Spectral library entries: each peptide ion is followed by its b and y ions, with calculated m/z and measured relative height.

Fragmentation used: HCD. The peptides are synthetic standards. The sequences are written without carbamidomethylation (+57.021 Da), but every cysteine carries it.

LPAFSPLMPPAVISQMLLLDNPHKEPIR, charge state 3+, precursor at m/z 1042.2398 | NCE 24
175.119 3 y(1)
211.144 8 b(2)
282.181 9 b(3)
385.256 6 y(3)
390.230 1 y(6)++
429.250 12 b(4)
495.778 6 y(8)++
514.298 3 y(4)
516.282 30 b(5)
613.334 2 b(6)
726.419 5 b(7)
857.459 21 b(8)
876.505 4 y(7)
895.983 1 y(15)++
954.512 2 b(9)
990.548 6 y(8)
1037.578 8 y(18)++
1086.104 2 y(19)++
1105.575 4 y(9)
1122.602 1 b(11)
1134.630 56 y(20)++
1200.151 11 y(21)++
1218.659 3 y(10)
1221.670 1 b(12)
1256.693 2 y(22)++
1305.219 43 y(23)++
1306.211 100 b(24)++
1331.743 2 y(11)
1348.735 12 y(24)++
1370.732 2 b(25)++
1422.269 2 y(25)++
1457.788 2 y(26)++

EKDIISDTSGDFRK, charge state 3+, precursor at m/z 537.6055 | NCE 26
147.113 6 y(1)
225.645 7 y(3)++
258.145 5 b(2)
283.158 2 y(4)++
303.214 2 y(2)
311.669 9 y(5)++
355.185 15 y(6)++
373.172 7 b(3)
401.203 1 b(7)++
405.709 44 y(7)++
450.282 14 y(3)
451.727 2 b(8)++
463.222 10 y(8)++
486.256 9 b(4)
506.738 49 y(9)++
563.280 61 y(10)++
565.309 8 y(4)
599.340 4 b(5)
619.822 22 y(11)++
622.331 31 y(5)
677.336 100 y(12)++
686.372 2 b(6)
709.363 29 y(6)
732.852 3 b(13)++
741.383 4 y(13)++
801.399 9 b(7)
810.410 10 y(7)
902.447 2 b(8)
925.437 5 y(8)
1012.469 12 y(9)
1125.553 3 y(10)
1161.527 2 b(11)

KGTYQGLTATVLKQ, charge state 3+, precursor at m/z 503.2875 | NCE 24
147.076 30 y(1)
244.166 6 y(4)++
275.171 34 y(2)
289.650 9 b(5)++
294.689 19 y(5)++
318.161 19 b(6)++
330.208 10 y(6)++
374.703 9 b(7)++
380.732 12 y(7)++
388.255 62 y(3)
425.227 43 b(8)++
437.274 1 y(8)++
450.235 6 b(4)
460.745 9 b(9)++
487.324 52 y(4)
511.269 15 b(10)++
560.803 1 b(11)++
578.293 8 b(5)
588.372 100 y(5)
635.315 89 b(6)
659.409 50 y(6)
681.393 3 b(13)++
748.399 65 b(7)
760.456 51 y(7)
849.446 33 b(8)
920.484 21 b(9)
930.562 3 y(9)
1021.531 10 b(10)
1120.600 5 b(11)
1233.684 9 b(12)

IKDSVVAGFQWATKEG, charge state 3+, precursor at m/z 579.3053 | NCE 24
205.082 8 y(2)
242.186 5 b(2)
333.177 21 y(3)
346.174 17 y(6)++
357.213 7 b(3)
385.724 3 b(8)++
410.203 12 y(7)++
434.225 37 y(4)
459.258 6 b(9)++
483.738 7 y(8)++
505.262 73 y(5)
512.248 2 y(9)++
523.287 14 b(10)++
543.314 25 b(5)
547.767 5 y(10)++
616.327 16 b(11)++
642.382 26 b(6)
651.846 4 b(12)++
691.341 100 y(6)
702.370 5 b(13)++
713.419 19 b(7)
766.417 18 b(14)++
770.441 44 b(8)
819.400 23 y(7)
830.938 6 b(15)++
917.509 23 b(9)
966.468 3 y(8)
1023.489 12 y(9)
1045.568 21 b(10)
1094.526 9 y(10)

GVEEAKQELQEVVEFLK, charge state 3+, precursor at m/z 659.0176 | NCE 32
147.113 65 y(1)
157.097 15 b(2)
260.197 42 y(2)
286.140 12 b(3)
407.265 44 y(3)
436.211 20 b(8)++
486.219 12 b(5)
496.277 13 y(8)++
536.308 58 y(4)
614.314 16 b(6)
621.304 20 b(11)++
635.376 77 y(5)
734.445 60 y(6)
742.373 20 b(7)
745.417 12 y(12)++
863.487 100 y(7)
871.416 62 b(8)
984.500 36 b(9)
991.546 42 y(8)
1104.630 17 y(9)
1233.672 17 y(10)
1241.601 14 b(11)
1361.731 13 y(11)

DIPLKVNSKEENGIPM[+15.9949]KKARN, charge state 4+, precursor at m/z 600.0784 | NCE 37
133.061 50 y(1)
229.118 25 b(2)
360.199 10 y(3)
382.213 8 y(10)+++
382.216 8 y(6)++
390.734 6 b(7)++
430.742 100 y(7)++
488.294 26 y(4)
515.795 12 y(9)++
572.816 9 y(10)++
610.988 10 y(16)+++
616.389 26 y(5)
637.338 12 y(11)++
637.340 12 b(17)+++
653.686 28 y(17)+++
691.381 12 y(18)+++
701.859 11 y(12)++
723.732 10 y(19)+++
809.422 10 y(14)++
860.477 68 y(7)
915.978 13 y(16)++
980.026 7 y(17)++

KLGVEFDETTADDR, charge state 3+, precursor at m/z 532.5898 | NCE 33
175.119 43 y(1)
238.609 2 y(4)++
242.186 9 b(2)
264.163 1 b(5)++
289.132 11 y(5)++
290.146 100 y(2)
299.208 3 b(3)
339.656 3 y(6)++
395.211 2 b(7)++
398.276 14 b(4)
405.173 48 y(3)
459.732 1 b(8)++
476.210 78 y(4)
527.319 27 b(5)
577.258 76 y(5)
674.387 11 b(6)
678.305 33 y(6)
789.414 27 b(7)
807.348 6 y(7)
918.457 14 b(8)
922.375 3 y(8)
1019.504 2 b(9)

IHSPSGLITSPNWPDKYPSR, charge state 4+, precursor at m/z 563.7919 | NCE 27
175.119 2 y(1)
251.150 7 b(2)
325.685 1 y(5)++
338.182 6 b(3)
346.690 6 b(7)++
359.204 5 y(3)
403.232 3 b(8)++
420.544 7 y(10)+++
431.725 2 y(7)++
449.554 1 y(11)+++
453.756 5 b(9)++
483.237 1 y(12)+++
522.267 5 y(4)
524.764 5 y(8)++
558.626 1 y(14)+++
579.289 19 b(6)
581.786 4 y(9)++
630.312 78 y(10)++
650.362 6 y(5)
673.828 40 y(11)++
692.373 68 b(7)
724.352 100 y(12)++
765.389 1 y(6)
780.894 20 y(13)++
805.457 11 b(8)
862.442 22 y(7)
1048.521 3 y(8)
1162.564 1 y(9)
1259.617 2 y(10)

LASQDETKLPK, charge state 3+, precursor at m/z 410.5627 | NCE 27
147.113 19 y(1)
185.128 25 b(2)
244.166 45 y(2)
293.700 3 y(5)++
357.250 9 y(3)
479.764 13 y(8)++
485.345 5 y(4)
523.280 100 y(9)++
558.798 93 y(10)++
586.392 9 y(5)
715.435 8 y(6)
830.462 36 y(7)
873.431 9 b(8)
958.520 5 y(8)

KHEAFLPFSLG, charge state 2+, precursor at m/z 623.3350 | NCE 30
189.123 45 y(2)
266.161 9 b(2)
276.155 13 y(3)
363.700 6 b(6)++
395.204 6 b(3)
412.227 27 b(7)++
423.224 4 y(4)
466.241 5 b(4)
485.761 15 b(8)++
520.277 100 y(5)
529.277 52 b(9)++
585.819 10 b(10)++
613.309 19 b(5)
633.361 8 y(6)
726.393 97 b(6)
823.446 6 b(7)
970.515 32 b(8)
1057.547 48 b(9)

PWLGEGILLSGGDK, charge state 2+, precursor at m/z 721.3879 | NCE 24
147.113 3 y(1)
262.140 1 y(2)
284.139 100 b(2)
319.161 1 y(3)
376.183 7 y(4)
397.223 39 b(3)
454.245 7 b(4)
463.215 18 y(5)
576.299 12 y(6)
579.822 1 y(12)++
583.287 16 b(5)
640.309 4 b(6)
672.862 14 y(13)++
689.383 20 y(7)
753.393 10 b(7)
802.467 5 y(8)
859.488 31 y(9)
866.477 7 b(8)
979.561 7 b(9)
988.531 14 y(10)
1045.552 81 y(11)
1066.593 2 b(10)
1158.636 97 y(12)
1295.663 2 b(13)
1344.716 10 y(13)